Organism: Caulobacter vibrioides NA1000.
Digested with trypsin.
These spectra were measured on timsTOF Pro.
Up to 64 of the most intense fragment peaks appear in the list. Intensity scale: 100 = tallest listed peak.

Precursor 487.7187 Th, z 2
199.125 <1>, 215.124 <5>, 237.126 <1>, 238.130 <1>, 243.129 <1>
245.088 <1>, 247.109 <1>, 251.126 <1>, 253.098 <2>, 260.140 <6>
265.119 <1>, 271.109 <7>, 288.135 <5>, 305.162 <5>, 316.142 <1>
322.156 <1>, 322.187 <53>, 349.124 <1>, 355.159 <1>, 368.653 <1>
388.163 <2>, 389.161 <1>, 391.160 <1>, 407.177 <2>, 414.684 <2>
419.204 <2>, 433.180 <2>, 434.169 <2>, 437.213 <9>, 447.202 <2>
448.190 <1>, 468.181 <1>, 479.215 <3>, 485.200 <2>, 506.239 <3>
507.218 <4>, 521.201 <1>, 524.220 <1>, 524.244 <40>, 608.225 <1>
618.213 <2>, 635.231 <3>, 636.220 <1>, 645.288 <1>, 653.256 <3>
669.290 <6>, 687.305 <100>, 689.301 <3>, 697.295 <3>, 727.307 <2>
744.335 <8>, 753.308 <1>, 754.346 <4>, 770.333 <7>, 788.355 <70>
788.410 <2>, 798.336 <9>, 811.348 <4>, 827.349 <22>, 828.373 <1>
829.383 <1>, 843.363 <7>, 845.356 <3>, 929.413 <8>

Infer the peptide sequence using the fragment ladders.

For precursor m/z 487.7187 and charge 2+: neutral mass 973.423 Da.

y ladder, read from the C-terminal end, beginning with water plus a proton (19.018):
y2 322.187: +303.169 = a gap (could be F + R, in either order)
y3 437.213: +115.026 = D
y4 524.244: +87.031 = S
y5 687.305: +163.061 = Y
y6 788.355: +101.050 = T
Going from the last y ion to the whole peptide (MH+): 186.08 = W

b ladder (N-terminus first), start = proton (1.007):
b2 288.135: +287.128 = a gap (could be M + R, or T + W, in either order)
b? 653.256: +365.121 = unidentified residues
Interval from the last b ion to the full peptide (MH+ less H2O): 303.16 = a gap (could be F + R, in either order)

These singly charged ions give only part of the sequence: WTYSD(303.169 Da).

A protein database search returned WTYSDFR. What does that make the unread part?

303.169 = FR (calculated 303.170)
Total: 973.429 Da calculated, 973.423 Da from the precursor.

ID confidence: 99%
Interpreted peaks: 687.305 y5, 788.355 y6, 322.187 y2, 524.244 y4, 437.213 y3, 669.290 y5-H2O, 260.140 a2, 305.162 y2-NH3, 288.135 b2, 507.218 y4-NH3, 506.239 y4-H2O, 653.256 b5, 419.204 y3-H2O, 433.180 b3-H2O, 247.109 int(TY-H2O), 265.119 int(TY)